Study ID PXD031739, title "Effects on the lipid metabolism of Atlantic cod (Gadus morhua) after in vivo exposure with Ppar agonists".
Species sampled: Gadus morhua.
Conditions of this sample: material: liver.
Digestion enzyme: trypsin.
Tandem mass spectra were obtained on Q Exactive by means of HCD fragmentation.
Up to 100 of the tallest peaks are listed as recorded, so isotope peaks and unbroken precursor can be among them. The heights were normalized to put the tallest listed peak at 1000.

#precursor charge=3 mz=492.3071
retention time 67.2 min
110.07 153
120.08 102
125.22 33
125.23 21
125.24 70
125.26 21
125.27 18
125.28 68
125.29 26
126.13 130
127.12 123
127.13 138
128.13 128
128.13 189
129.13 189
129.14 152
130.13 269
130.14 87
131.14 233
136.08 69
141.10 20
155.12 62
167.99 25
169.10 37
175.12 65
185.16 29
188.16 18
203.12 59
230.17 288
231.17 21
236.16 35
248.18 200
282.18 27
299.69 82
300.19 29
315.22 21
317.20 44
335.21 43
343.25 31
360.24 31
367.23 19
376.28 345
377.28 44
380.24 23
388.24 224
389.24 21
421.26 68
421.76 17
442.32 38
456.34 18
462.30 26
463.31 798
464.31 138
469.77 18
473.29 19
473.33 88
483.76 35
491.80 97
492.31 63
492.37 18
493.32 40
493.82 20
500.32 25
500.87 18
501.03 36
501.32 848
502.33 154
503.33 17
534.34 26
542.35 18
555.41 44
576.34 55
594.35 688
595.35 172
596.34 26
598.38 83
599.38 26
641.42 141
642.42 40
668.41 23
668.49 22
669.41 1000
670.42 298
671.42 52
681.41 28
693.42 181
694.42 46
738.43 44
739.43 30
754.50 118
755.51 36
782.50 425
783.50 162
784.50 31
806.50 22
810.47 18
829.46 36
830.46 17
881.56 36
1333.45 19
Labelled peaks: y1 +K(+229.16) (376.28), y2 +S (463.31), y3 +M (594.35), y4 +V (693.42), y5 +L (806.50), b1 +(+229.16)-S (317.20), b2 +A (388.24), b3 +L (501.32), b4 +P (598.38), b5 +A (669.41), b6 +L (782.50), b7 +V (881.56), y3-H2O (576.34), a2 (360.24), a3 (473.33), a5 (641.42), a6 (754.50), parent^3 (492.31), int PA-CO (141.10), int PA (169.10), int ALP (282.18), tag ion (230.17), tag reporter (126.13), tag reporter (127.12), tag reporter (127.13), tag reporter (128.13), tag reporter (128.13), tag reporter (129.13), tag reporter (129.14), tag reporter (130.13), tag reporter (130.14), tag reporter (131.14), tag ion 13C (231.17), y1 13C (377.28), b2 13C (389.24), y2 13C (464.31), b3 13C (502.33), b3 13C2 (503.33), y3 13C (595.35), b4 13C (599.38), a5 13C (642.42), b5 13C (670.42), b5 13C2 (671.42), y4 13C (694.42), a6 13C (755.51), b6 13C (783.50), b6 13C2 (784.50)
ID: (+229.16)-SALPALVMSK(+229.16)
P(correct): 99%
Runners-up: n/a
PTMs: a TMT 6/10/11-plex tag on the N-terminus and a TMT 6/10/11-plex tag on K10
Chemical formula: C61[13C]8H121N13[15N]2O17S
Calculated monoisotopic mass: 1473.8995 Da
Precursor error: +0.0 ppm
Cleavages seen: 9 of 9
Species: Gadus morhua
Neutral mass: 1473.899 Da
Peptide ends: one end was not made by the enzyme
Stretches of unproven order: none